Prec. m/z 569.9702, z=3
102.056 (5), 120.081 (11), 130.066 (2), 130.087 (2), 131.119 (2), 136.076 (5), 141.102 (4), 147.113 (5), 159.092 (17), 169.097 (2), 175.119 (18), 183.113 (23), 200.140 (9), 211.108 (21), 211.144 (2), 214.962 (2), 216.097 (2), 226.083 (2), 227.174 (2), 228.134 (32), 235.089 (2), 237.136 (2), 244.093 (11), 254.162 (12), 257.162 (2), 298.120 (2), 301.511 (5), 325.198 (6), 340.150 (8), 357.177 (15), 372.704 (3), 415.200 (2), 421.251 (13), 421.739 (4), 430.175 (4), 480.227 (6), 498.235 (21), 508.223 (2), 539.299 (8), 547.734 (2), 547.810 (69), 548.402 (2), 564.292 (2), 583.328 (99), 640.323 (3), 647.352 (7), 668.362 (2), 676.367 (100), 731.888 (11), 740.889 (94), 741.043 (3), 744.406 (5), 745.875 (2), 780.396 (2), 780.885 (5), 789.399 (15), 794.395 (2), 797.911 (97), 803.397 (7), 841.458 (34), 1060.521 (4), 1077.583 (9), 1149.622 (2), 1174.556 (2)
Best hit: LNEWAPRPPPEFVR
Assignment confidence: 0.99
Other possibilities: nothing close
Molecular formula: C80H118N22O20 | Precursor error: -0.3 ppm | Explained intensity: 84% | Bonds covered: 9 of 13 | Source protein: PRKR-interacting protein 1 homolog (PRKRIP1, Q5ZKU0) | Neutral mass: 1706.889 Da | Order not fixed by the main ion series: P6-R7, P10-V13
Labelled peaks:
102.056 5 immonium E
120.081 11 immonium F
130.066 2 unknown
130.087 2 unknown
131.119 2 unknown
136.076 5 unknown
141.102 4 int AP-CO
147.113 5 unknown
159.092 17 immonium W
169.097 2 int AP
175.119 18 y1
183.113 23 unknown
200.140 9 a2
211.108 21 b2-NH3
211.144 2 unknown
214.962 2 unknown
216.097 2 int NE-CO
226.083 2 int NE-H2O
227.174 2 unknown
228.134 32 b2
235.089 2 unknown
237.136 2 unknown
244.093 11 int NE
254.162 12 int PR
257.162 2 y2-NH3
298.120 2 unknown
301.511 5 unknown
325.198 6 int APR
340.150 8 b3-NH3
357.177 15 b3
372.704 3 y6²⁺
415.200 2 unknown
421.251 13 unknown
421.739 4 unknown
430.175 4 int NEW
480.227 6 unknown
498.235 21 unknown
508.223 2 unknown
539.299 8 y9-NH3²⁺
547.734 2 unknown
547.810 69 y9²⁺
548.402 2 unknown
564.292 2 p-NH3³⁺
583.328 99 y10²⁺
640.323 3 unknown
647.352 7 y5
668.362 2 unknown
676.367 100 y11²⁺
731.888 11 y12-H2O²⁺
740.889 94 y12²⁺
741.043 3 unknown
744.406 5 y6
745.875 2 unknown
780.396 2 unknown
780.885 5 unknown
789.399 15 y13-NH3²⁺
794.395 2 unknown
797.911 97 y13²⁺
803.397 7 unknown
841.458 34 y7
1060.521 4 unknown
1077.583 9 y9-NH3
1149.622 2 unknown
1174.556 2 unknown

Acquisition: The sample: organism: Gallus gallus; fraction: high-pH fraction 7. The proteins had been digested by trypsin. Mass spectrometer Q Exactive, fragmentation HCD.